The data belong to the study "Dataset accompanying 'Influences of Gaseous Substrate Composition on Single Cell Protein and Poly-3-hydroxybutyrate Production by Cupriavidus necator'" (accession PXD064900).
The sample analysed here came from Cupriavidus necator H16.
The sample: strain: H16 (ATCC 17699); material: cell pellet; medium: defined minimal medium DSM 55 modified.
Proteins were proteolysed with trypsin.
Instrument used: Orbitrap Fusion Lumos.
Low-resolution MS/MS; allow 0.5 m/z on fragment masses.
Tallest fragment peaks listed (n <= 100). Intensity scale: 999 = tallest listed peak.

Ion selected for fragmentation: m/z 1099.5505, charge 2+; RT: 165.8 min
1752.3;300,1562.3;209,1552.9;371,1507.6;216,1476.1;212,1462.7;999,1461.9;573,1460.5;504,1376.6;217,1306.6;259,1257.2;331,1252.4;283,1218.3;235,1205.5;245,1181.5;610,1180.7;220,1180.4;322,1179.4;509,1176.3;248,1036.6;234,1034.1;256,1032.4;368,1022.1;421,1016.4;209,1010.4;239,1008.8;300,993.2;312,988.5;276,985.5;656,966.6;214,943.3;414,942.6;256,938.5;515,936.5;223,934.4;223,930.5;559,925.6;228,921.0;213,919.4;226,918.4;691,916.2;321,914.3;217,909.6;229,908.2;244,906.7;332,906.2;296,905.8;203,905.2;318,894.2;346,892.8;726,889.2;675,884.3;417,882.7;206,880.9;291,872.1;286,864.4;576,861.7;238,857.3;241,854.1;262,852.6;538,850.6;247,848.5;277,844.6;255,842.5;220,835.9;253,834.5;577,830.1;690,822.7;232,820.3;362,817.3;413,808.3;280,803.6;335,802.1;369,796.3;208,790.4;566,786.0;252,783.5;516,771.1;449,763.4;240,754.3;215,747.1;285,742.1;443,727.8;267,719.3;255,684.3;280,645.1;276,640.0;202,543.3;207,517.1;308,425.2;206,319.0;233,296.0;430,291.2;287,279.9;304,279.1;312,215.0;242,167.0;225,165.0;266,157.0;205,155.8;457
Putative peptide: M(+15.99)LADFGSPALPFDTVAGFIGR (90%)
Elemental formula: C101H152N24O29S
Theoretical neutral mass: 2197.0878 Da
Intensity explained: 6%
Residues whose order the peaks leave open: M1-L10, P11-D13, V15-R21
Peaks accounted for: 719.3 [y7]; 817.3 [b8-H2O]; 820.3 [y8]; 1179.4 [y11]; 1180.4 [y11 iso1]